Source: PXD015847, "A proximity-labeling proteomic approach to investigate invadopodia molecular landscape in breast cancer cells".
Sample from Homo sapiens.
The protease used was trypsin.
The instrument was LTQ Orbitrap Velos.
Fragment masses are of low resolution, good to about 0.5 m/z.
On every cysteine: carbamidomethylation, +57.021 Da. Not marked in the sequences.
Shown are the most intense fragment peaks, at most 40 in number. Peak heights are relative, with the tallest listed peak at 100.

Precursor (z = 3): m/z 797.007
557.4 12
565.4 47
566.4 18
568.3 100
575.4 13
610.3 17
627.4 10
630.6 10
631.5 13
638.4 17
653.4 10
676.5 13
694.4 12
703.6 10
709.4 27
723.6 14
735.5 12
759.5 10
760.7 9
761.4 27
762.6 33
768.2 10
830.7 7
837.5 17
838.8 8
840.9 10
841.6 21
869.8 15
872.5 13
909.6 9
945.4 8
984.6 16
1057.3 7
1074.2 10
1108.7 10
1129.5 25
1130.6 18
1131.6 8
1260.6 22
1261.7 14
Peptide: HPEIFVNFM(ox)EPCYGSCTER
P(correct): 0.99
Modifications: oxidation on M9; Elemental formula: C103H149N27O33S3; Theoretical neutral mass: 2387.9973 Da; Backbone bonds with an ion: 7 of 18; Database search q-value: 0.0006; Protein match: Nuclear pore complex protein Nup214 (NUP214, P35658); Protein's organism: Homo sapiens; Precursor neutral mass: 2387.999 Da; Order not fixed by the main ion series: H1-N7, P11-C12, S15-R19
Matched peaks: 565.4 y4 or y9(2+), 709.4 y6, 1129.5 y9, 1260.6 b10, 1130.6 y9 iso1, 837.5 b7, 984.6 b8, 869.8 b14(2+), 1261.7 b10 iso1, 872.5 y7, 694.4 y11-H2O(2+), 703.6 y11(2+), 840.9 b13(2+), 759.5 b12(2+), 1131.6 b9